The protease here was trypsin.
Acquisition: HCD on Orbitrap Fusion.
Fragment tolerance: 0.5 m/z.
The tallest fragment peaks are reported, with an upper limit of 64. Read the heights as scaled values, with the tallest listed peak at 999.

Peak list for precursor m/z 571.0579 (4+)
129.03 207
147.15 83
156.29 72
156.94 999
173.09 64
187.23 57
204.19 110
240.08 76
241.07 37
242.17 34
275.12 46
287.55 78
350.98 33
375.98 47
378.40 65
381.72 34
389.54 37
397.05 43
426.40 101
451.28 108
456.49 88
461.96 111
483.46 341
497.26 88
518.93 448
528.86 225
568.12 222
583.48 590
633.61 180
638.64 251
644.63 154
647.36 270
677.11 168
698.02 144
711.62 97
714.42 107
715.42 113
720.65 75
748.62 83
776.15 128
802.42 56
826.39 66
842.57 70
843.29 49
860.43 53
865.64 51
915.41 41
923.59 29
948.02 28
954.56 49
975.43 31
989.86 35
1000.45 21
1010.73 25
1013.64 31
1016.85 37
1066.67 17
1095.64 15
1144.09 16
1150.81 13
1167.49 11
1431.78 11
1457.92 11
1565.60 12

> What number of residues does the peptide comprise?
Residue count: 20.

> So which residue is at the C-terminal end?
K = lysine.

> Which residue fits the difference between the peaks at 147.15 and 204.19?
The gap amounts to 57.04; the matching residue is glycine (G) at residue mass 57.02.

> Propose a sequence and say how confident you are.
RVRLQQALAEQQQQNNTAGK 99%

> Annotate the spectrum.
mz,ion
147.15,y1+
187.23,y2-NH3+
204.19,y2+
275.12,y3+
483.46,b8++
497.26,a4+
518.93,b9++
583.48,b10++
638.64,b11-H2O++
647.36,b11++
711.62,b12++
714.42,y7-H2O+
715.42,y13++ or y7-NH3+
860.43,y8+
1013.64,y18++

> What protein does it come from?
Mediator of RNA polymerase II transcription subunit 31 (Med31, Q9CXU1), residues 112 to 131.